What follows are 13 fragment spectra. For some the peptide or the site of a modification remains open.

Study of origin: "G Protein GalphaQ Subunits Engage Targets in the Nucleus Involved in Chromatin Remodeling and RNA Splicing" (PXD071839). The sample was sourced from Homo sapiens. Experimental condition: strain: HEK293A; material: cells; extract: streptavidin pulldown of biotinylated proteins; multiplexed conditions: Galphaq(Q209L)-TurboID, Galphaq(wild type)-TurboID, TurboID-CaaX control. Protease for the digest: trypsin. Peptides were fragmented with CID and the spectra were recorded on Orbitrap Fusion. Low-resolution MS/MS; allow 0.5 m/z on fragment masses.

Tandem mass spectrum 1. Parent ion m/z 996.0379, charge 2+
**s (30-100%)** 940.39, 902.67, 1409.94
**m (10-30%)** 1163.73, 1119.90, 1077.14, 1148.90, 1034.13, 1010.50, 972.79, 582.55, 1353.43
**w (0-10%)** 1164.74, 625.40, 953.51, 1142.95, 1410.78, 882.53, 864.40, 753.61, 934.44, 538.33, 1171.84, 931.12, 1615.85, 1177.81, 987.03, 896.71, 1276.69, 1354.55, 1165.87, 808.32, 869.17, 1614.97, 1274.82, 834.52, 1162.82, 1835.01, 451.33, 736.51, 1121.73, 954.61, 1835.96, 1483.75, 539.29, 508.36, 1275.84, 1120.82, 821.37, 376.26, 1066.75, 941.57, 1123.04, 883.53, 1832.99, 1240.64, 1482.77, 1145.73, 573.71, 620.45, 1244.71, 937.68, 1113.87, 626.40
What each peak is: -
Best hit: no reliable match
Observed mass: 1990.061 Da

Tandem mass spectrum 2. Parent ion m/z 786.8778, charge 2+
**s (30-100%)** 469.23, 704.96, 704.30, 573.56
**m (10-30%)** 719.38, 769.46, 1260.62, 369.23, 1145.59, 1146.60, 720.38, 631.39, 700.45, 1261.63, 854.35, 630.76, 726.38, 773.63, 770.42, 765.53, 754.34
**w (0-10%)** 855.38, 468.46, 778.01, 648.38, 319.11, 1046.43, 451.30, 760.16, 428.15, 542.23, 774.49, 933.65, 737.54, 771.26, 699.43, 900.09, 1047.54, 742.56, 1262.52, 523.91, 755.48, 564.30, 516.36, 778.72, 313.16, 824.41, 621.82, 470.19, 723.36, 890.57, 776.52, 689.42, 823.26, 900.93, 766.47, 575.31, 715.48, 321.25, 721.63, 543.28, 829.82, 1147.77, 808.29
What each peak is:
- 313.16: y2+
- 428.15: y3+
- 854.35: y7+
- 648.38: b3+
- 719.38: b4+
- 1046.43: b7+
- 1145.59: b8+
- 1260.62: b9+
- 516.36: b2-NH3+
- 631.39: b3-NH3+
- 778.01: parent-H2O++
- 720.38: b4+ isotope
- 855.38: y7+ isotope
- 1047.54: b7+ isotope
- 1146.60: b8+ isotope
- 1261.63: b9+ isotope
Best hit: (tmtpro)-DLDAPDDVDFF (moderate)
Observed mass: 1571.741 Da

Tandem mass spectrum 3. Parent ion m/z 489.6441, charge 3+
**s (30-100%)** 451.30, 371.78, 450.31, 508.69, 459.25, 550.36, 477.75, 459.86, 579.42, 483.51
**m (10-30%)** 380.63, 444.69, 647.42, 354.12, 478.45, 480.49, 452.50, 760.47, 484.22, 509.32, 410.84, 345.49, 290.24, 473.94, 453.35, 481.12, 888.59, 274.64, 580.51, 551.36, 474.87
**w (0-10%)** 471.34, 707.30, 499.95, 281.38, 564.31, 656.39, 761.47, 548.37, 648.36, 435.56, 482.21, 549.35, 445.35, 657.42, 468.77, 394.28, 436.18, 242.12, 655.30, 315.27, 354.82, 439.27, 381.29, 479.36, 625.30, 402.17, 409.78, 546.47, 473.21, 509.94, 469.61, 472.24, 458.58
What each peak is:
- 451.30: y1+
- 579.42: y2+
- 290.24: y2++
- 707.30: y3+
- 410.84: y4++
- 546.47: b2+
- 647.42: b3+
- 760.47: b4+
- 380.63: b4++
- 888.59: b5+
- 444.69: b5++
- 508.69: b6++
- 371.78: b4-H2O++
- 499.95: b6-H2O++
- 580.51: y2+ isotope
- 648.36: b3+ isotope
- 761.47: b4+ isotope
Best hit: (tmtpro)-QLTLQQK(tmtpro) (weak)
Observed mass: 1465.910 Da

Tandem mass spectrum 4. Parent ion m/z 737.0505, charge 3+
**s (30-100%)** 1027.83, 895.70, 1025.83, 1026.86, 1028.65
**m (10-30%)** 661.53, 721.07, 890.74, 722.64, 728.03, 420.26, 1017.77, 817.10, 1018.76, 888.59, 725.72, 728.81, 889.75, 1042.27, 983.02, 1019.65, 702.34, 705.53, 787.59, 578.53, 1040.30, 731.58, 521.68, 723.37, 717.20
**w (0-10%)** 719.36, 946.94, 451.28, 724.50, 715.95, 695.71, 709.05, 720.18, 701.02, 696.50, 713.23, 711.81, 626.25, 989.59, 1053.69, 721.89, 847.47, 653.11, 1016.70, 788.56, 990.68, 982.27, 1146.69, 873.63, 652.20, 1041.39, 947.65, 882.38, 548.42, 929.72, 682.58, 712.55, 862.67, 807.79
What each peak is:
- 787.59: y7+
- 888.59: y8+
- 1017.77: y9+
- 1146.69: y10+
- 709.05: y12++
- 895.70: y15++
- 420.26: b1+
- 711.81: b9++
- 817.10: b11++
- 890.74: b12++
- 946.94: b13++
- 661.53: b8++ or b3-H2O+
- 788.56: y7+ isotope
Best hit: (tmtpro)-DMQNNREETPLFLAAR (strong)
Observed mass: 2208.130 Da

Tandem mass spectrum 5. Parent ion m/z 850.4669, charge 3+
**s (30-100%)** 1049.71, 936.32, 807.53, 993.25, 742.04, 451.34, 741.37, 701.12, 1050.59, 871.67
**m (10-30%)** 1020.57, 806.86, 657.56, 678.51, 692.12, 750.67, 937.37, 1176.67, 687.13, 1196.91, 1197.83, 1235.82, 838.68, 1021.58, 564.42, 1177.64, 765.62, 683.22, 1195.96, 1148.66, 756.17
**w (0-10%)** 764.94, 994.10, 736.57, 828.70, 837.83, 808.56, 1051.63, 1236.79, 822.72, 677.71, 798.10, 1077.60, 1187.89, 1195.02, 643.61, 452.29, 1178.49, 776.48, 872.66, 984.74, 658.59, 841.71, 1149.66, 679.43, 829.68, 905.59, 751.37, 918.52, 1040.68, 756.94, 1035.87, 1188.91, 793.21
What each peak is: -
Best hit: unassigned
Observed mass: 2548.379 Da

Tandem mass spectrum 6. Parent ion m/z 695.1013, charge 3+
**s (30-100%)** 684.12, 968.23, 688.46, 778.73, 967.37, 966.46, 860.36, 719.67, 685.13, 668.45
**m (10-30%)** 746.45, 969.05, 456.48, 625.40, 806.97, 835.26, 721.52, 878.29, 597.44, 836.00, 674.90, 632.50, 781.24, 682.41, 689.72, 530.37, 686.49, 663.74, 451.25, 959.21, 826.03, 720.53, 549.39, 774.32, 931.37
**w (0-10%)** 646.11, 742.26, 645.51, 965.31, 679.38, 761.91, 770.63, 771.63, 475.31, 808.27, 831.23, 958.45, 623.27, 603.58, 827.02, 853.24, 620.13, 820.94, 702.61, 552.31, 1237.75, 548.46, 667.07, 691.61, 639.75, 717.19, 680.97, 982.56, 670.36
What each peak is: -
Best hit: none found
Observed mass: 2082.282 Da

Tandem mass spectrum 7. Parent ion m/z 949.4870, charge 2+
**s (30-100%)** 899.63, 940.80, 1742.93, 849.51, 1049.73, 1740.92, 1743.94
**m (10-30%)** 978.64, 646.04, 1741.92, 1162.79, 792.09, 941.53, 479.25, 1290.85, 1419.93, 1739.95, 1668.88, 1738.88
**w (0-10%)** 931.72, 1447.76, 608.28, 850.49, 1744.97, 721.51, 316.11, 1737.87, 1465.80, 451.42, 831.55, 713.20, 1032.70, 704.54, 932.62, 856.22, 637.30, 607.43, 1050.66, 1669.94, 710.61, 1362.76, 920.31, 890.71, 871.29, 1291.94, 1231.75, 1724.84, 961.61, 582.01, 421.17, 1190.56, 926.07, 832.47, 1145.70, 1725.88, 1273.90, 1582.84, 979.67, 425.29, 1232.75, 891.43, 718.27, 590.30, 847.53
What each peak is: -
Best hit: unidentified
Observed mass: 1896.959 Da

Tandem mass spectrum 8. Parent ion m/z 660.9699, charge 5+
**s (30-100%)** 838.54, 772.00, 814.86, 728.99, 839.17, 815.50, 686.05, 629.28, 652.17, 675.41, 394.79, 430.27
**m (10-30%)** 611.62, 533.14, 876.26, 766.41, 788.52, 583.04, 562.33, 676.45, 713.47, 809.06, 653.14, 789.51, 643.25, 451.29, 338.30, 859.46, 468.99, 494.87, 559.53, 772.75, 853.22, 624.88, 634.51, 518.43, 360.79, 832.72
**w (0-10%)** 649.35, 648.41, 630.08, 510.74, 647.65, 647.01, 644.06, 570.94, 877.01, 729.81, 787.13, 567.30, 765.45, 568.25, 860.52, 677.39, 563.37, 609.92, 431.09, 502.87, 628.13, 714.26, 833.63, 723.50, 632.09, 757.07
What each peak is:
- 451.29: y1+
- 360.79: y3++
- 468.99: y5++
- 518.43: y6++
- 583.04: y7++
- 686.05: y12+++
- 728.99: y13+++
- 772.00: y14+++
- 814.86: y15+++
- 838.54: y16+++
- 562.33: b2+
- 675.41: b3+
- 788.52: b4+
- 859.46: b5+
- 853.22: b12++
- 563.37: b2+ isotope
- 676.45: b3+ isotope
- 860.52: b5+ isotope
Best hit: (tmtpro)-EQLLAEEEDDDLK(tmtpro)EVTDLRK(tmtpro) (very strong)
Observed mass: 3299.813 Da

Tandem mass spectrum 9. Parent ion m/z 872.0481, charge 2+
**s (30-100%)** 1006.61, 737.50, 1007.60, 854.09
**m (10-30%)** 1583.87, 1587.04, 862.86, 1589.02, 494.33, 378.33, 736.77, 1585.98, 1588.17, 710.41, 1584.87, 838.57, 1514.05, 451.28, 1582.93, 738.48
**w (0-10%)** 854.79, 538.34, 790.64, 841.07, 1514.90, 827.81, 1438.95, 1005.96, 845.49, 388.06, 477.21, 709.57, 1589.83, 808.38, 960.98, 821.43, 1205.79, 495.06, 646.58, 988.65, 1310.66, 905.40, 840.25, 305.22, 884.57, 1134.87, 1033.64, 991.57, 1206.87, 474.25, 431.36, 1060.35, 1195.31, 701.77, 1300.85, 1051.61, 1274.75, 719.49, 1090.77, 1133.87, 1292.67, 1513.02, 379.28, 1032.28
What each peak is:
- 451.28: y1+
- 538.34: y2+
- 710.41: y4+
- 838.57: y5+
- 1006.61: y7+
- 737.50: b1+
- 1033.64: b4+
- 1205.79: b6+
- 1292.67: b7+
- 821.43: y5-NH3+
- 988.65: y7-H2O+
- 1274.75: b7-H2O+
- 709.57: a1+
- 862.86: parent-H2O++
- 738.48: b1+ isotope
- 1007.60: y7+ isotope
- 1206.87: b6+ isotope
Best hit: (tmtpro)-K(tmtpro)PAQTASK(tmtpro) (very strong)
Observed mass: 1742.082 Da

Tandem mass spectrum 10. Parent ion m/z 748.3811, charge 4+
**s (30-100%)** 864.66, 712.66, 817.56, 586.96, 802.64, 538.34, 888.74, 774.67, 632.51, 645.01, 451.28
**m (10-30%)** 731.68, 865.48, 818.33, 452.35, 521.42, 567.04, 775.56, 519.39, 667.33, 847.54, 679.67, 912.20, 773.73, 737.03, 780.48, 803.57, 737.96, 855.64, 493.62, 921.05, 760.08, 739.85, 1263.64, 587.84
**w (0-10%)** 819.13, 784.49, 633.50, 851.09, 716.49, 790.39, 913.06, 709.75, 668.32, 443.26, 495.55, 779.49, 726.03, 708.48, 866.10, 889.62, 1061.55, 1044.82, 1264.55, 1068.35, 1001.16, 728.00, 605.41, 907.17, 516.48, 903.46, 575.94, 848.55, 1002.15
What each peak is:
- 451.28: y1+
- 538.34: y2+
- 667.33: y3+
- 708.48: y10++
- 737.03: y11++
- 864.66: y14++
- 921.05: y15++
- 1001.16: y16++
- 1044.82: y17++
- 790.39: b5+
- 903.46: b6+
- 575.94: b8++
- 1263.64: b9+
- 632.51: b9++
- 716.49: b11++
- 760.08: b12++
- 728.00: y11-H2O++
- 779.49: b13-H2O++
- 888.74: b15-H2O++
- 519.39: b2+ or y7++
- 780.48: y4+ or y12++
- 668.32: y3+ isotope
- 1264.55: b9+ isotope
Best hit: (tmtpro)-DVPSSLSC(cam)LPASGSMC(cam)GSLIESK(tmtpro) (very strong)
Observed mass: 2989.495 Da

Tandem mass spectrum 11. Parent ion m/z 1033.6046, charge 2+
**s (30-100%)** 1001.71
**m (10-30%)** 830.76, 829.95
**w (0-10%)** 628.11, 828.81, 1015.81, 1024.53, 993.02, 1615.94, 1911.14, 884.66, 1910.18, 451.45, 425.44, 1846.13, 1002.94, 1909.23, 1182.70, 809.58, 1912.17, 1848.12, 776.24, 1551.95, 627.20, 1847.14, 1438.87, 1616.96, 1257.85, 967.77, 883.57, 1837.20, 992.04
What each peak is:
- 451.45: y1+
- 884.66: b2+
- 1257.85: b5+
- 1615.94: b8+
- 1024.53: parent-H2O++
- 1616.96: b8+ isotope
Best hit: (tmtpro)-FK(tmtpro)M(ox)PEMNIK(tmtpro) (moderate); else (tmtpro)-FK(tmtpro)MPEM(ox)NIK(tmtpro) (very weak)
The doubt is over which residue is modified.
Observed mass: 2065.195 Da

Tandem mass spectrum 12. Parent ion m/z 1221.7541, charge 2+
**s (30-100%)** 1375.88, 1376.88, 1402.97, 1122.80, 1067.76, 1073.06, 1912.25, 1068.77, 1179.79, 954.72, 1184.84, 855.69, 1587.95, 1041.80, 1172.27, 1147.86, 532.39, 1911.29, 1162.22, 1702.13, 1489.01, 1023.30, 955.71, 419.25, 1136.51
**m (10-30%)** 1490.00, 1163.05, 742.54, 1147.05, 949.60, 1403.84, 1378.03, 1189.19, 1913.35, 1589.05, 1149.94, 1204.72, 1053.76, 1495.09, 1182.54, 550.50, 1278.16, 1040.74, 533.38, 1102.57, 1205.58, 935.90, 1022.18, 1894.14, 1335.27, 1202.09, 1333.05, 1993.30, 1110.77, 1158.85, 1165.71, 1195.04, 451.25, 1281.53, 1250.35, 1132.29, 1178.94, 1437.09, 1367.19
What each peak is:
- 550.50: y2+
- 949.60: y5+
- 1165.71: y7+
- 1375.88: y9+
- 1489.01: y10+
- 1587.95: y11+
- 1911.29: y14+
- 419.25: b1+
- 532.39: b2+
- 742.54: b4+
- 855.69: b5+
- 954.72: b6+
- 1067.76: b7+
- 1894.14: y14-NH3+
- 1147.86: b8-NH3+
- 533.38: b2+ isotope
- 955.71: b6+ isotope
- 1068.77: b7+ isotope
- 1376.88: y9+ isotope
- 1490.00: y10+ isotope
- 1589.05: y11+ isotope
Best hit: (tmtpro)-NIPIIVLPLTDNWVVK(tmtpro) (very strong)
Observed mass: 2441.494 Da

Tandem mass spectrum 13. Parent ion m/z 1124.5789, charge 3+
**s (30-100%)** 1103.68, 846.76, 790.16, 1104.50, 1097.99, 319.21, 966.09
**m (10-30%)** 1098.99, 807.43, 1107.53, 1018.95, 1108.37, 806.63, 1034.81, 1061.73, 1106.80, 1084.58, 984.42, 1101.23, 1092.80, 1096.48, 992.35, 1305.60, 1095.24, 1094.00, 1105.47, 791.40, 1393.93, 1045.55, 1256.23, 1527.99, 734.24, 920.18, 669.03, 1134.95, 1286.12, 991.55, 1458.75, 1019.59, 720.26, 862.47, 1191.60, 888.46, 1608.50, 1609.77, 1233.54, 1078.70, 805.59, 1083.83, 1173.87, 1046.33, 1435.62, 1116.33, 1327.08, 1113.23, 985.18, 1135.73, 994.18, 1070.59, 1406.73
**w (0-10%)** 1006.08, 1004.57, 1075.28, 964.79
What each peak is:
- 862.47: y7+
- 991.55: y8+
- 1233.54: y10+
- 1018.95: y17++
- 669.03: b6++
- 790.16: b8++
- 846.76: b9++
- 920.18: b10++
- 984.42: b11++
- 1034.81: b12++
- 1070.59: b13++
- 1134.95: b14++
- 1191.60: b15++
Best hit: (tmtpro)-LEK(tmtpro)ELDEIIM(ox)QTAEIENEDEAER (very strong)
Observed mass: 3370.715 Da